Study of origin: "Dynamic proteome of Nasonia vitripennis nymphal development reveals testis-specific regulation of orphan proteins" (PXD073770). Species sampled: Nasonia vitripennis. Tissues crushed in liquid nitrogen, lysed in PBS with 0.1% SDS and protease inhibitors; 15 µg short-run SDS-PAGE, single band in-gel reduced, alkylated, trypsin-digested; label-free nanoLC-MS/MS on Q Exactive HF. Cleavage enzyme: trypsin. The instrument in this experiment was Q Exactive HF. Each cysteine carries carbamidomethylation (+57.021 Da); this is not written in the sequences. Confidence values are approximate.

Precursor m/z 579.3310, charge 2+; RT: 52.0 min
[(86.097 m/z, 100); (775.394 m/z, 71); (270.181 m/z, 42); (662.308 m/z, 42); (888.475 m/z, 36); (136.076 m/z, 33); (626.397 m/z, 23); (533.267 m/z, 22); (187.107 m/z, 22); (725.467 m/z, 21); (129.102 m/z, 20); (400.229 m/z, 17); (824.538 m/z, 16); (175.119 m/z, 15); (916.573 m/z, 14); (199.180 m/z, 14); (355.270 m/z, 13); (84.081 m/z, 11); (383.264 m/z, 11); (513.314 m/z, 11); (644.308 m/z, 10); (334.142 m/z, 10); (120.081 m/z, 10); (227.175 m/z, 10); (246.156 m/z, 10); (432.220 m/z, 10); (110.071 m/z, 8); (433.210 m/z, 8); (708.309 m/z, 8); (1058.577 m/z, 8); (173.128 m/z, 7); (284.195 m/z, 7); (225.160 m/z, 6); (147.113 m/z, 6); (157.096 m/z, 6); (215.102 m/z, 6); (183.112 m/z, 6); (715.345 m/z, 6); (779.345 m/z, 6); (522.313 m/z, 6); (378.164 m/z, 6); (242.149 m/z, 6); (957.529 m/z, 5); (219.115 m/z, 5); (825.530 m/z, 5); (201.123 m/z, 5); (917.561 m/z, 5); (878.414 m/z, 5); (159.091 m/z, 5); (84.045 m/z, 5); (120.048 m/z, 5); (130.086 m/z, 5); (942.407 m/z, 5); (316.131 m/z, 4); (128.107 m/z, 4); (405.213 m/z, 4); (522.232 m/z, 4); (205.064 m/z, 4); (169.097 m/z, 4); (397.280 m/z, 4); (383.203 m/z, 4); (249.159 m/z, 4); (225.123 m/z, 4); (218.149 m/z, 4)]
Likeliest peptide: VGIILETGEAR
P(correct): 0.99
Other possibilities: nothing close
Mods: none
Elemental formula: C50H88N14O17
Calculated monoisotopic mass: 1156.6452 Da
Explained intensity: 54%
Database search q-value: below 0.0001
Ion assignments: 84.045: immonium E-H2O | 86.097: immonium L/I | 129.102: a2 | 157.096: b2 | 175.119: y1 | 199.180: internal II-CO | 227.175: internal II | 246.156: y2 | 270.181: b3 | 284.195: internal GII | 355.270: a4 | 383.264: b4 | 397.280: internal GIIL | 432.220: y4 | 533.267: y5 | 662.308: y6 | 775.394: y7 | 888.475: y8 | 1058.577: y10
Apparently also in the isolation window: VSM(+15.99)VVLLPQR (2+), giving 187.107: b2 | 334.142: b3 | 400.229: y3 | 433.210: b4 | 513.314: y4 | 626.397: y5 | 725.467: y6 | 824.538: y7